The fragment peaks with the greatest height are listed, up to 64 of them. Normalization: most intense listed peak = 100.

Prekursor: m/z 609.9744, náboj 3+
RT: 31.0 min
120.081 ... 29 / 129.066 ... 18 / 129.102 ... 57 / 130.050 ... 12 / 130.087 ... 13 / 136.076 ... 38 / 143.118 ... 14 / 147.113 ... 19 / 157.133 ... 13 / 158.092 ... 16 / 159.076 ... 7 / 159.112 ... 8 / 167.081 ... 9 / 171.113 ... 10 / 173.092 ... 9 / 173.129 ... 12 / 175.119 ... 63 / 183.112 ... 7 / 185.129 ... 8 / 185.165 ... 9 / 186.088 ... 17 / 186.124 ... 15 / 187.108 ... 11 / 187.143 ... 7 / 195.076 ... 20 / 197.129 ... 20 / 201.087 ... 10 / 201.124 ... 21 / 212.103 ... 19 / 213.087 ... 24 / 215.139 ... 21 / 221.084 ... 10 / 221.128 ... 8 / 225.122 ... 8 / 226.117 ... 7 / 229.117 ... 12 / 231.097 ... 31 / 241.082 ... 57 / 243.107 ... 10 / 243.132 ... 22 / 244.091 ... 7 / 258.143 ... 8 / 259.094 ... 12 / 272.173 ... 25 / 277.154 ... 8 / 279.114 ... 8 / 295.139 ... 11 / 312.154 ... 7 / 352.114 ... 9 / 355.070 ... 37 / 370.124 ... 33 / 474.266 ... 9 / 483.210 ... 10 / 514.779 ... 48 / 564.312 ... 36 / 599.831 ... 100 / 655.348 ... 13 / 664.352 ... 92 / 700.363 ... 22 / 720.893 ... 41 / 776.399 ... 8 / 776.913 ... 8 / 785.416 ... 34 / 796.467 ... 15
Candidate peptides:
- EEELEAVTARPEAVER [99%]
Mods: none
Formula: C76H126N22O30
Monoisotopic mass: 1826.9010 Da
Backbone bonds with an ion: 9 of 15
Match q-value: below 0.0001
Source protein: Bcl-2-like protein 13 (Bcl2l13, P59017)
Species: Mus musculus
Neutral mass: 1826.901 Da
Termini: one end was not made by the enzyme
Order taken from the database: T8-R10, P11-E12, A13-E15
Annotation:
  143.118 AV-CO internal
  158.092 y1-NH3+
  171.113 AV internal
  173.092 TA internal
  173.129 VT-CO internal
  175.119 y1+
  183.112 VT-H2O internal
  201.087 EA internal
  201.124 VT internal
  215.139 EL-CO internal
  225.122 EL-H2O internal
  229.117 VE internal
  231.097 a2+
  241.082 b2-H2O+
  243.132 EL internal
  259.094 b2+
  370.124 b3-H2O+
  474.266 y4+
  483.210 b4-H2O+
  514.779 y9++
  564.312 y10++
  599.831 y11++
  655.348 y12-H2O++
  664.352 y12++
  700.363 y6+
  720.893 y13++
  785.416 y14++

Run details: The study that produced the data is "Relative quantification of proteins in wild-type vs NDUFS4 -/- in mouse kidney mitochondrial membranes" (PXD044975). The sample derives from Mus musculus. Protease used: trypsin. Precursors were fragmented using HCD; instrument: Q Exactive HF.